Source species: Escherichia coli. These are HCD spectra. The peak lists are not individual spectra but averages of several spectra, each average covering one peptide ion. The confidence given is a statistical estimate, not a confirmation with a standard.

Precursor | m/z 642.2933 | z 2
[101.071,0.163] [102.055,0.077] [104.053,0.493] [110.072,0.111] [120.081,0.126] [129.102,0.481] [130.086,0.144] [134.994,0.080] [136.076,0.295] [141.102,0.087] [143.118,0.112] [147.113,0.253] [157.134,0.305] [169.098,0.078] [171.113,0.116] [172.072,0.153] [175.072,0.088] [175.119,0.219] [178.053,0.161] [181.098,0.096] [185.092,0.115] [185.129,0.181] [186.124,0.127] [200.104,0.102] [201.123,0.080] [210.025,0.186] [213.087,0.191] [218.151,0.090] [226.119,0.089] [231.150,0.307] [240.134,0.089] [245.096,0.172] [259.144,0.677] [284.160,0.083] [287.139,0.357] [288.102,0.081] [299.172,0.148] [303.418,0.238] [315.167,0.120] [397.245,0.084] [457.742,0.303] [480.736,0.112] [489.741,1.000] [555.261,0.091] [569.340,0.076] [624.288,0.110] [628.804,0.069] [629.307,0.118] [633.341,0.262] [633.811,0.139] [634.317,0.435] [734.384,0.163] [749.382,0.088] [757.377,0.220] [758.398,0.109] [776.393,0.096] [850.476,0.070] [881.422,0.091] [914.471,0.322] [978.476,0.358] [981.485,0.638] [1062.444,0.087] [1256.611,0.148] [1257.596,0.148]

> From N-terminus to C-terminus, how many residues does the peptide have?
It has 11 residues.

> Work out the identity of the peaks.
175.119 [y1]; 633.341 [y5]; 734.384 [y6]; 881.422 [y7]; 978.476 [y8]; 489.741 [y8²⁺]; 555.261 [y9²⁺]; 175.072 [b2]; 569.340 [y5-CH4SO]; 914.471 [y8-CH4SO]; 457.742 [y8-CH4SO²⁺]; 480.736 [y8-H2O²⁺]; 288.102 [b3-H2O]; 104.053 [imm(M)]

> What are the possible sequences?
SSMPM[+15.9949]TPM[+15.9949]TLR - confident

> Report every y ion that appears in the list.
y1, y5, y6, y7, y8 and y9.